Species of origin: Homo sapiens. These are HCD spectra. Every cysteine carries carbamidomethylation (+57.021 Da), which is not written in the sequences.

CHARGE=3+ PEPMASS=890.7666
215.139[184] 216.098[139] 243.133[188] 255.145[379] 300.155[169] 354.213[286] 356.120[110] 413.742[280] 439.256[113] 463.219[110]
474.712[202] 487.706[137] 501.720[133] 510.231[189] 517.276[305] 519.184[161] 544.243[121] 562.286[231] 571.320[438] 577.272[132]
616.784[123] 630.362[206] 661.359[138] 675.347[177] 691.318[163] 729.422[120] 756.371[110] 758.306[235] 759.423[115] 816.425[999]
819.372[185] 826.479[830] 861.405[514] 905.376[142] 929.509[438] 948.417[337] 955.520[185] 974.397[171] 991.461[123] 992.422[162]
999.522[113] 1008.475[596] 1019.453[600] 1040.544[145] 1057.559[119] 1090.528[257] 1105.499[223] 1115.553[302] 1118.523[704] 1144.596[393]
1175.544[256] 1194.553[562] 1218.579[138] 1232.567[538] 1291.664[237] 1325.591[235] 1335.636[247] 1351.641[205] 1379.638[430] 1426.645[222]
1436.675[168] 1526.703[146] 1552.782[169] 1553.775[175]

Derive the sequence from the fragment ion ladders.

Precursor m/z 890.7666 at 3+ works out to 2669.278 Da neutral mass.

Series: y; read from: C-terminus; start: water plus a proton (19.018):
y2 255.145: +236.127 = a mass that would fit H + V
y3 354.213: +99.068 = V
y4 517.276: +163.063 = Y
y5 630.362: +113.086 = L/I
y ion 816.425: +186.063 = a mass that would fit W, or A + D, or E + G
y ion 929.509: +113.084 = L/I
y ion 1057.559: +128.050 = Q
y ion 1144.596: +87.037 = S
y ion 1291.664: +147.068 = F
y ion 1552.782: +261.118 = a mass that would fit F + N
Step from the last y ion to MH+: 1117.50 = unidentified residues

The b-ion series, read from the N-terminus, with a start of 1.007 (one proton):
b ion 577.272: +576.265 = unidentified residues
b ion 691.318: +114.046 = N
b ion 819.372: +128.054 = Q
b ion 948.417: +129.045 = E
b ion 1019.453: +71.036 = A
b ion 1118.523: +99.070 = V
b ion 1175.544: +57.021 = G
b ion 1232.567: +57.023 = G
b ion 1379.638: +147.071 = F
b ion 1526.703: +147.065 = F

Together the steps give (576.265 Da)NQEAVGGFFSQL(186.063 Da)LYV(236.127 Da), with each open stretch written as its mass. Any L could be I.

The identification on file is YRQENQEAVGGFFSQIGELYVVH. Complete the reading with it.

The gap of 576.265 is YRQE, calculated 576.266.
The gap of 186.063 is GE, calculated 186.064.
The gap of 236.127 is VH, calculated 236.127.
Calculated mass 2669.287 Da; observed 2669.278 Da.

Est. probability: 99%
Ions assigned:
216.098 → int(SQ)
255.145 → y2
300.155 → int(EAV)
354.213 → y3
463.219 → int(GELY)
474.712 → b7^2
501.720 → b8-17^2
510.231 → b8^2
517.276 → y4
577.272 → b4
616.784 → b11^2
630.362 → y5
691.318 → b5
816.425 → y7
819.372 → b6
929.509 → y8
948.417 → b7
991.461 → a8
1019.453 → b8
1040.544 → y9-17
1057.559 → y9
1090.528 → a9
1118.523 → b9
1144.596 → y10
1175.544 → b10
1232.567 → b11
1291.664 → y11
1351.641 → a12
1379.638 → b12
1526.703 → b13
1552.782 → y14
1553.775 → y14+i
Probable co-eluting peptide: ELLTMWFGESEANVR/2 at m/z 891.43, with b2 243.133, y8 861.405, y9 1008.475, b10 1194.553, y11 1325.591, y12 1426.645